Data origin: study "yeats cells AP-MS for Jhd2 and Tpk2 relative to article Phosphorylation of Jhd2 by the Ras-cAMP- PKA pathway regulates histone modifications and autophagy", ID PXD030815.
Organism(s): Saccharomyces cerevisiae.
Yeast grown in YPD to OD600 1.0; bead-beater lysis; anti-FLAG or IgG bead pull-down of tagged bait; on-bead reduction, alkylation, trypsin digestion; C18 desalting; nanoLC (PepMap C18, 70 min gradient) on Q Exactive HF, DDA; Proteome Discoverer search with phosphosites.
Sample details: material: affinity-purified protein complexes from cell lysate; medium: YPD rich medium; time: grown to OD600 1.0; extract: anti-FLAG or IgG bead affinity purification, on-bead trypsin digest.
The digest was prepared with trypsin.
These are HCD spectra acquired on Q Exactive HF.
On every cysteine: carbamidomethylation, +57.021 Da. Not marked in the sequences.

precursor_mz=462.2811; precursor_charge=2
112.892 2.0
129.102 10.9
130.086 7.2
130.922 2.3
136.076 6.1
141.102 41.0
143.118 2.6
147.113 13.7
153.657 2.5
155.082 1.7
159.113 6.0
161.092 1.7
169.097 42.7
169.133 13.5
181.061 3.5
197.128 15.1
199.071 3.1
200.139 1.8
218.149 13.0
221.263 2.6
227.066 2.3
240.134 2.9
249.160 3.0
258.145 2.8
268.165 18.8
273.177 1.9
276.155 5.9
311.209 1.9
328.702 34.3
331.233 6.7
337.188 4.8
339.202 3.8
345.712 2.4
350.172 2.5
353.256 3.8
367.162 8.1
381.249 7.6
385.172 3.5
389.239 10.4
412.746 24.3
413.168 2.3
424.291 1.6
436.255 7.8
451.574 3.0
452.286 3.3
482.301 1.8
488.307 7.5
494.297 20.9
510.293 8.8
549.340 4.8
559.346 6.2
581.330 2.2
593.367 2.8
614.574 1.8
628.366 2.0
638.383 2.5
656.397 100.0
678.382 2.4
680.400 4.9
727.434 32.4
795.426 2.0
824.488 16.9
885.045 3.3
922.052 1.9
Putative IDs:
#1 VPAPAVIEK	almost certain
Mods: none
Formula: C43H74N10O12
Theoretical neutral mass: 922.5488 Da
Intensity explained: 76%
Protein match: Cytochrome c oxidase subunit 6, mitochondrial (COX6, P00427)
Measured neutral mass: 922.548 Da
Peptide ends: one end was not made by the enzyme
Residues whose order the peaks leave open: none
Assigned peaks:
  129.10 y1-H2O
  130.09 y1-NH3
  141.10 internal-PA-CO
  147.11 y1
  169.10 internal-PA
  169.13 a2
  197.13 b2
  240.13 internal-APA
  258.15 y2-H2O
  268.17 b3
  276.16 y2
  328.70 y6^2+
  337.19 internal-PAPA
  339.20 internal-APAV
  381.25 internal-PAVI
  389.24 y3
  412.75 y8^2+
  436.26 b5
  488.31 y4
  510.29 internal-PAVIE
  549.34 internal-PAPAVI
  559.35 y5
  638.38 y6-H2O
  656.40 y6
  727.43 y7
  824.49 y8